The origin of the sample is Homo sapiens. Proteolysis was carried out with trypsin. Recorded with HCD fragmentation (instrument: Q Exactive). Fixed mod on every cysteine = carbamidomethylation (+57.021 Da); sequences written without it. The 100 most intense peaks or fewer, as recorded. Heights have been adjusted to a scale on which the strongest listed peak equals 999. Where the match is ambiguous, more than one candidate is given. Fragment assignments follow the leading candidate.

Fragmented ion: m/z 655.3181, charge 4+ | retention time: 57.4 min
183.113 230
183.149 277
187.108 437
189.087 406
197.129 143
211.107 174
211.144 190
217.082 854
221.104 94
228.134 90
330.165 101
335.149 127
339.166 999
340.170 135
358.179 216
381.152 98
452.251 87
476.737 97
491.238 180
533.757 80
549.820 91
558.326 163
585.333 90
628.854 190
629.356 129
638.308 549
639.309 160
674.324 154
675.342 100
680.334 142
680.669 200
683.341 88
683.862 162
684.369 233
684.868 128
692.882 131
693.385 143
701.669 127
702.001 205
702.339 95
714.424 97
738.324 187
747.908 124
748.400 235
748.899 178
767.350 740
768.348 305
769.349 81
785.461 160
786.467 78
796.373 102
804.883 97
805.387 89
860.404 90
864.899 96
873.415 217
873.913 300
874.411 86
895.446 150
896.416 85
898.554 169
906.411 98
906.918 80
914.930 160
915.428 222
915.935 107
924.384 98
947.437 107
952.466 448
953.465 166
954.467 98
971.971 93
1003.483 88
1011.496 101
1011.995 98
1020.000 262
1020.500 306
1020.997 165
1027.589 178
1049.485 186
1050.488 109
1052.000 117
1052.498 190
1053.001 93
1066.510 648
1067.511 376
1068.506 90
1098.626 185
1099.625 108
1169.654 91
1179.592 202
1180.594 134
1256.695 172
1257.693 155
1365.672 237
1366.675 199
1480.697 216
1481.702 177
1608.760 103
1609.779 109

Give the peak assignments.
335.149: y2 +CR
491.238: y3 +K[+27.9949]
638.308: y4 +F
767.350: y5 +E
895.446: y6 +K
952.466: y7 +G
476.737: y7++
1066.510: y8 +N
533.757: y8++
1179.592: y9 +L
1365.672: y10 +W
683.341: y10++
1480.697: y11 +D
1608.760: y12 +Q
804.883: y12++
873.415: y13++ +H
1052.000: y16++ +PIM[+15.9949]
701.669: y16+++
187.108: b2 +SV
1049.485: y8-NH3
796.373: y12-NH3++
864.899: y13-NH3++
1020.000: y16-CH4SO++
330.165: SEL internal
358.179: PIM[+15.9949] internal
381.152: HQD internal
738.324: PIM[+15.9949]HQD internal
639.309: y4 isotope
702.001: y16+++ isotope
702.339: y16+++ 2nd isotope
768.348: y5 isotope
769.349: y5 2nd isotope
805.387: y12++ isotope
873.913: y13++ isotope
874.411: y13++ 2nd isotope
953.465: y7 isotope
954.467: y7 2nd isotope
1020.500: y16-CH4SO++ isotope
1020.997: y16-CH4SO++ 2nd isotope
1050.488: y8-NH3 isotope
1052.498: y16++ isotope
1053.001: y16++ 2nd isotope
1067.511: y8 isotope
1068.506: y8 2nd isotope
1180.594: y9 isotope
1366.675: y10 isotope
1481.702: y11 isotope

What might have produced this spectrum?
SVSELPIM[+15.9949]HQDWLNGKEFK[+27.9949]CR
Reliability: 90%
Other candidates: -

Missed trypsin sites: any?
1 found, after K16.

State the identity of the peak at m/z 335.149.
The signal at m/z 335.149 is annotated y2: the last 2 residues (CR), charge 1+.

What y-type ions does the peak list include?
y2, y3, y4, y5, y6, y7, y8, y9, y10, y11, y12, y13 and y16.